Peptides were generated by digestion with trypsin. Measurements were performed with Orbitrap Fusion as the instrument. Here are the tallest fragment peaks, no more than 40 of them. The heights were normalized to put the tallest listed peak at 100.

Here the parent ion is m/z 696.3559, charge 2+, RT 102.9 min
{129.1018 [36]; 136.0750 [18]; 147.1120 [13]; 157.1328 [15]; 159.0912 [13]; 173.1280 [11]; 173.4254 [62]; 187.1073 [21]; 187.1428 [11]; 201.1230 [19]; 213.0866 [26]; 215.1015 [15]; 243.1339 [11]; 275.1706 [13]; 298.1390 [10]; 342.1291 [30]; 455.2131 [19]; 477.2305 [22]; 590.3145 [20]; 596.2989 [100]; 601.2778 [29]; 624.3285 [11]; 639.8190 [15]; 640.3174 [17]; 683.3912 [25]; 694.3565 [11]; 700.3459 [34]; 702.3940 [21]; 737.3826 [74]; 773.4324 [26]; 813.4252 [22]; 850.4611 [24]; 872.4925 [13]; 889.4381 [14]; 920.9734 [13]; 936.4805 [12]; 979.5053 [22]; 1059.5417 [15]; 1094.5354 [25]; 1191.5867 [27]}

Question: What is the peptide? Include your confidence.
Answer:
1) ISPDEIFISDGAK, 99%

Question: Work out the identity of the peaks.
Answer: 147.1120: y1, 275.1706: y3, 477.2305: y5, 590.3145: y6, 737.3826: y7, 850.4611: y8, 979.5053: y9, 1094.5354: y10, 1191.5867: y11, 596.2989: y11^2, 639.8190: y12^2, 201.1230: b2, 129.1018: y1-H2O, 173.1280: a2, 213.0866: int PD, 243.1339: int EI, 342.1291: int PDE, 455.2131: int PDEI, 640.3174: y12^2 isotope